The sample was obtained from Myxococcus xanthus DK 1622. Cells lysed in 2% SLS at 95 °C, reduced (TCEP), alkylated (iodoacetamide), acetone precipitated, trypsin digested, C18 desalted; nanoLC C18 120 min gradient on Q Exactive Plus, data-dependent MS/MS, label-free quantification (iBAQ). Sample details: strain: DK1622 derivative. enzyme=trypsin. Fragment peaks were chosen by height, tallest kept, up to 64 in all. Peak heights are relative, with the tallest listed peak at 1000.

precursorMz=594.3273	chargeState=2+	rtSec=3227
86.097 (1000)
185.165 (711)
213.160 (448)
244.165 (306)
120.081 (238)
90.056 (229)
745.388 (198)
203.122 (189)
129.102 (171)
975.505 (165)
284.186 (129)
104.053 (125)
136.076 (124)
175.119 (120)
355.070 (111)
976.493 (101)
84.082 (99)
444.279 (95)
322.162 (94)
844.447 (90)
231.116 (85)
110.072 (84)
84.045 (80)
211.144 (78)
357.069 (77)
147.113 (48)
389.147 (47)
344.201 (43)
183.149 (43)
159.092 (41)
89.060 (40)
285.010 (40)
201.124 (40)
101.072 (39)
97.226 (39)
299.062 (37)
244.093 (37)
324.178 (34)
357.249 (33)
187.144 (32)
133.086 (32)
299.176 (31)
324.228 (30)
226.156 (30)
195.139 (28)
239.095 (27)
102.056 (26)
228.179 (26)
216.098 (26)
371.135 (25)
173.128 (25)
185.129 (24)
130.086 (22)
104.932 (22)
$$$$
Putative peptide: LVMVWDSLPK
P(correct): 99%
Runners-up: none close
Mods: none | Formula: C56H90N12O14S | Theoretical neutral mass: 1186.6420 Da | Mass error: -1.7 ppm | Explained intensity: 66% | Backbone bonds with an ion: 7 of 9 | From protein: ABC transporter ATP-binding protein (MXAN_5168, Q1D202) | Location: 59-68 | Precursor neutral mass: 1186.640 Da
Fragment assignments:
m/z 147.113: y1 +K
m/z 244.165: y2 +P
m/z 357.249: y3 +L
m/z 444.279: y4 +S
m/z 745.388: y6 +WD
m/z 975.505: y8 +MV
m/z 213.160: b2 +LV
m/z 344.201: b3 +M
m/z 129.102: y1-H2O
m/z 130.086: y1-NH3
m/z 226.156: y2-H2O
m/z 185.165: a2
m/z 173.128: internal SL-CO
m/z 183.149: internal LP-CO
m/z 201.124: internal SL
m/z 203.122: internal VM-CO
m/z 211.144: internal LP
m/z 231.116: internal VM
m/z 371.135: internal WDS-H2O
m/z 389.147: internal WDS
m/z 84.082: imm(K-NH3)
m/z 86.097: imm(L/I)
m/z 104.053: imm(M)
m/z 159.092: imm(W)